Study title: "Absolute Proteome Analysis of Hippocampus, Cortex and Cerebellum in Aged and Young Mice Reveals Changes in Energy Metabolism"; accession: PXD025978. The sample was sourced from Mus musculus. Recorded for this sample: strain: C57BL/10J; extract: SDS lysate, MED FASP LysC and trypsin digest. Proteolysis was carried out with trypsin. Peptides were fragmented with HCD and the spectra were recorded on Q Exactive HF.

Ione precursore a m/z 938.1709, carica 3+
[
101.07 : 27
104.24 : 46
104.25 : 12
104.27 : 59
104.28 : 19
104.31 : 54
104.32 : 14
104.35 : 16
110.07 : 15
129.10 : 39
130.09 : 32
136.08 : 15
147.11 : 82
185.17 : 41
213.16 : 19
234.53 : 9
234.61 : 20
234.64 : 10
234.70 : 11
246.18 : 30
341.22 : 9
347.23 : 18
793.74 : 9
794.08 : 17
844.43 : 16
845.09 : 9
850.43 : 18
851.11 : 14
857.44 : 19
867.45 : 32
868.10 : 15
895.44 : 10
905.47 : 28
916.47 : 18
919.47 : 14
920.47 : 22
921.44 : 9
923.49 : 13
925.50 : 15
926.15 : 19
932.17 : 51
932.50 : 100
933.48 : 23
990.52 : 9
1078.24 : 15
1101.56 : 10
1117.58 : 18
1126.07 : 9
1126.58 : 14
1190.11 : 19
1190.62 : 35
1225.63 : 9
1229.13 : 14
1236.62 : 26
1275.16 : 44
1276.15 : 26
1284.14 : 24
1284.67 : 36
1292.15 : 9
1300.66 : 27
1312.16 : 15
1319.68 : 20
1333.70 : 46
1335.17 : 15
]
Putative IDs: {"VLQSALAAIRHARWFEENASQSTVK": "90%"}
Mods: none; Molecular formula: C124H198N38O37; Theoretical neutral mass: 2811.4780 Da; Precursor mass error: +4.6 ppm; Protein match: Interleukin enhancer-binding factor 2 (Ilf2, Q9CXY6); Residues: 197-221
Matched peaks:
m/z 101.07: Imm-Q
m/z 110.07: Imm-H
m/z 129.10: y1-H2O
m/z 130.09: y1-NH3
m/z 147.11: y1
m/z 185.17: a2
m/z 213.16: b2
m/z 246.18: y2
m/z 341.22: b3
m/z 347.23: y3
m/z 867.45: y23^3+
m/z 895.44: y15^2+
m/z 925.50: b16^2+
m/z 932.17: prec-H2O^3+
m/z 932.50: prec-NH3^3+
m/z 1117.58: b20-NH3^2+
m/z 1126.07: b20^2+
m/z 1126.58: b20^2+ iso1
m/z 1190.11: b21^2+
m/z 1190.62: b21^2+ iso1
m/z 1236.62: y22^2+
m/z 1275.16: b23-H2O^2+
m/z 1284.14: b23^2+
m/z 1292.15: y23-NH3^2+
m/z 1300.66: y23^2+
m/z 1333.70: b24^2+